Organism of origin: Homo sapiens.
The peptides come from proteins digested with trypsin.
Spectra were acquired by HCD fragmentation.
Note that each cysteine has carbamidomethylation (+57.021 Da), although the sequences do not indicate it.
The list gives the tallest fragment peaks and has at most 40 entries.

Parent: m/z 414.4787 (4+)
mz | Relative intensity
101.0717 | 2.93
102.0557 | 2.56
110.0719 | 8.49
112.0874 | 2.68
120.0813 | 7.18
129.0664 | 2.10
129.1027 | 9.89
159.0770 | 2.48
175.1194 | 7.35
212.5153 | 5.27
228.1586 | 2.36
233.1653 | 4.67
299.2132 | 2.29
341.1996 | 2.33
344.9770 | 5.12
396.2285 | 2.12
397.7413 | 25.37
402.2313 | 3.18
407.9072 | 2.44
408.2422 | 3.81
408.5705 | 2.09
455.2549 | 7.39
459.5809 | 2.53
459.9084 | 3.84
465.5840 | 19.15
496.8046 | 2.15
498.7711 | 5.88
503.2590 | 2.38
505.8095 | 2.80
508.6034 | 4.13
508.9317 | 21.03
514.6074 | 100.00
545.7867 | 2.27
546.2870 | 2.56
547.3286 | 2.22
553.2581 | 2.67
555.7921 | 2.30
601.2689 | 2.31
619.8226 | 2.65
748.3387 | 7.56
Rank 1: IFRQNSDLVNHRR
Match confidence: high, 99%
PTMs: none
Molecular formula: C70H115N27O20
Calculated monoisotopic mass: 1653.8812 Da
Precursor mass error: +2.7 ppm
Share of listed intensity explained: 66%
Backbone bonds with an ion: 9 of 12
Observed mass: 1653.886 Da
Residues whose order the peaks leave open: V9-R12
Annotated peaks:
514.6074 y12^3
397.7413 y6^2
465.5840 y11^3
110.0719 Imm-H
455.2549 y7^2
175.1194 y1
120.0813 Imm-F
498.7711 y8^2
233.1653 a2
101.0717 Imm-Q
112.0874 Imm-R-NH3
619.8226 y10^2
341.1996 y5^2
555.7921 y9^2